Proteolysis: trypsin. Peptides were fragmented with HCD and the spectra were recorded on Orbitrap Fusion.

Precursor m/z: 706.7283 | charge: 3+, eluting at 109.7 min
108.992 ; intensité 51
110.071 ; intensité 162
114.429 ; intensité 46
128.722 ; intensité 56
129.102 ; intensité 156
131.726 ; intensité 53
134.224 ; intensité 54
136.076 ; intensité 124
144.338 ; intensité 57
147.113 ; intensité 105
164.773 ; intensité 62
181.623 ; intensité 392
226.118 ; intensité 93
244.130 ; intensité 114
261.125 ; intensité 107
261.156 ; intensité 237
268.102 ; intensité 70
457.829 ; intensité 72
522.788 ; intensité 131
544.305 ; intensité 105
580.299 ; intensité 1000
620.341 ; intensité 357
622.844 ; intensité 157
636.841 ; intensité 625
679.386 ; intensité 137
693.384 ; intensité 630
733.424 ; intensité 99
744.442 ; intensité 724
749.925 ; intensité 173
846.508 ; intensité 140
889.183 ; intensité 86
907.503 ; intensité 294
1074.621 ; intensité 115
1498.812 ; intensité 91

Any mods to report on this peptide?
No.

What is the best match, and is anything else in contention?
RLFVLDYHDLLLPYVNK 99%

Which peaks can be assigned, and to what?
H immonium 110.071; y1-H2O 129.102; Y immonium 136.076; y1 147.113; y2-NH3 244.130; int. PY 261.125; y2 261.156; b8²⁺ 522.788; b9²⁺ 580.299; y5 620.341; b10²⁺ 636.841; b11²⁺ 693.384; y6 733.424; b6 744.442; b12²⁺ 749.925; y7 846.508; b7 907.503; y9 1074.621

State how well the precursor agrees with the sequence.
Taking 706.7297 as the calculated m/z, the error equals -2.0 ppm.

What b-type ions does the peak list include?
b6, b7, b8, b9, b10, b11 and b12.

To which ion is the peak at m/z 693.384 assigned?
m/z 693.384 is b11²⁺: the first 11 residues (RLFVLDYHDLL), charge 2+.

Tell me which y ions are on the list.
y1, y2, y5, y6, y7 and y9.